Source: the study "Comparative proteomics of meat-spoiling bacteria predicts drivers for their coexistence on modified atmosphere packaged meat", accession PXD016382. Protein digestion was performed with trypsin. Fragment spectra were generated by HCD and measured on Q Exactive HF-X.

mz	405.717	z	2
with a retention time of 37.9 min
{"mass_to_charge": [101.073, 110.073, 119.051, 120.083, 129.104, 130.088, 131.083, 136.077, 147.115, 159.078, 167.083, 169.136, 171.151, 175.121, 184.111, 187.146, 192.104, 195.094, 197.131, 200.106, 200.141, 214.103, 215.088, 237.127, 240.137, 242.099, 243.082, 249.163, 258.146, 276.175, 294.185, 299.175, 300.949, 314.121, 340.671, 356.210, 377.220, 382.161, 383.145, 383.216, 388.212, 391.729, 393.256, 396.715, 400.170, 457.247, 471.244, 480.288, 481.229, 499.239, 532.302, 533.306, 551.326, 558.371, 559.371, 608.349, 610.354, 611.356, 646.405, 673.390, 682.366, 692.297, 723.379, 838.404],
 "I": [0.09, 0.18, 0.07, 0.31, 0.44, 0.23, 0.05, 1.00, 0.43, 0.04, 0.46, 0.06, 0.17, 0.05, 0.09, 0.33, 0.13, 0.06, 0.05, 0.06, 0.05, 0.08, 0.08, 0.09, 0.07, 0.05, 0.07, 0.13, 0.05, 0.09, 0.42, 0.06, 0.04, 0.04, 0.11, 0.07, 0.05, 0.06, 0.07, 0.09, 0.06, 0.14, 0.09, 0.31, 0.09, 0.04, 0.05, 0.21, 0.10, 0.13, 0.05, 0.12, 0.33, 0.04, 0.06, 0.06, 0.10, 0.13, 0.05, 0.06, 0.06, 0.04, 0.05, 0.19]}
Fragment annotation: [(101.073, "a1"), (120.083, "immonium F"), (129.104, "y1-H2O"), (130.088, "y1-NH3"), (147.115, "y1"), (240.137, "ASV-H2O internal"), (242.099, "b2-H2O"), (243.082, "b2-NH3"), (258.146, "ASV internal"), (276.175, "y2-H2O"), (294.185, "y2"), (314.121, "b3-NH3"), (393.256, "y3"), (396.715, "precursor-H2O++"), (400.170, "b4-H2O"), (480.288, "y4"), (499.239, "b5-H2O"), (551.326, "y5"), (682.366, "y6")]
Ranking:
- QMASVFK (very strong, 99%)
Mods: none; Matched intensity: 41%; Neutral mass: 809.419 Da; Order not shown by the fragments: none